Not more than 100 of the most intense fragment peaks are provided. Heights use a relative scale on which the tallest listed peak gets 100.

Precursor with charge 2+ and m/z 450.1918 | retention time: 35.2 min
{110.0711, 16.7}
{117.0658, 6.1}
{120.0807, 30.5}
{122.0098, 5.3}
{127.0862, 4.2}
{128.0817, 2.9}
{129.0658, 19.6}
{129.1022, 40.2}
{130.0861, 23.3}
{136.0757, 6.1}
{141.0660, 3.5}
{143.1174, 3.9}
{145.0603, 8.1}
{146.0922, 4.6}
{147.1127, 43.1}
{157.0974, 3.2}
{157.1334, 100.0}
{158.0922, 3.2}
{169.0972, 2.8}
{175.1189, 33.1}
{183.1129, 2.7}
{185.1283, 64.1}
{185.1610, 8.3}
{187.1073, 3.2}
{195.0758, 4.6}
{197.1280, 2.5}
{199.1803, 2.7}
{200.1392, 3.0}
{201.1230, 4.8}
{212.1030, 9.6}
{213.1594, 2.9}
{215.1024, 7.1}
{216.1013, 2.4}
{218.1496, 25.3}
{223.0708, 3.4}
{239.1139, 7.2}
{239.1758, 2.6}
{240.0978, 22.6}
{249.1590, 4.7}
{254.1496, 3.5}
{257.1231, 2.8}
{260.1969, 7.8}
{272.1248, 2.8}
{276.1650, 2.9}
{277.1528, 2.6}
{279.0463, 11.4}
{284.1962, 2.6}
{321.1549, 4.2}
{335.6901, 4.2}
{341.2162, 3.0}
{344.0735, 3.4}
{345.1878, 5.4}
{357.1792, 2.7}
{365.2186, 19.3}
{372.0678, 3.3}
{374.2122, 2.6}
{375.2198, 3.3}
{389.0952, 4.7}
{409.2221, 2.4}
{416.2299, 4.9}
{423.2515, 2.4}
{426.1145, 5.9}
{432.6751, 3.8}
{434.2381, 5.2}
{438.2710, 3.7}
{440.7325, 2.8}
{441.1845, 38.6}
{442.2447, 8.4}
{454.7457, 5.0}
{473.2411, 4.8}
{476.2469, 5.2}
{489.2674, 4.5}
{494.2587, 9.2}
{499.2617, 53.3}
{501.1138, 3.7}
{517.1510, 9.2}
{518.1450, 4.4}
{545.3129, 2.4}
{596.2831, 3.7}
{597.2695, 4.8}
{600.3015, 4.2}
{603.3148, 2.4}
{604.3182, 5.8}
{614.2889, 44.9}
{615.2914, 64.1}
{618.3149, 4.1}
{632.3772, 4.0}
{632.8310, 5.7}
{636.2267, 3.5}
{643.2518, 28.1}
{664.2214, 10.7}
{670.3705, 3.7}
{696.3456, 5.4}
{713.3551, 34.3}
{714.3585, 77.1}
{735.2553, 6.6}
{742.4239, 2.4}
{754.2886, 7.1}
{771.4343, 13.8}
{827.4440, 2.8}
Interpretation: QQC[+45.9877]EFAK
P(correct): 0.99
Molecular formula: C37H58N10O12S2; Theoretical neutral mass: 898.3677 Da; Precursor error: +1.5 ppm; Protein's organism: Rattus norvegicus; Neutral mass: 898.369 Da
Fragment annotation:
y1 147.1127
y1-H2O 129.1022
precursor-H2O++ 441.1845
imm F 120.0807
y5 643.2518
y2 218.1496
y1-NH3 130.0861
b2-NH3 240.0978
y3 365.2186
b5-H2O 664.2214
y4 494.2587
b4-H2O 517.1510
b2-H2O 239.1139
y6-NH3 754.2886
b6-H2O 735.2553
internal C[+45.9877]EF 426.1145
y4-H2O 476.2469
y2-NH3 201.1230
b3-NH3 389.0952
y2-H2O 200.1392
b2 257.1231

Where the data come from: The sample originates from Rattus norvegicus. Recorded for this sample: strain: BXH6 recombinant inbred; material: liver; genotype: Tuft1 nonsense mutant. Proteolysis: trypsin. Instrument used: Orbitrap Exploris 480. Fragmentation used: HCD.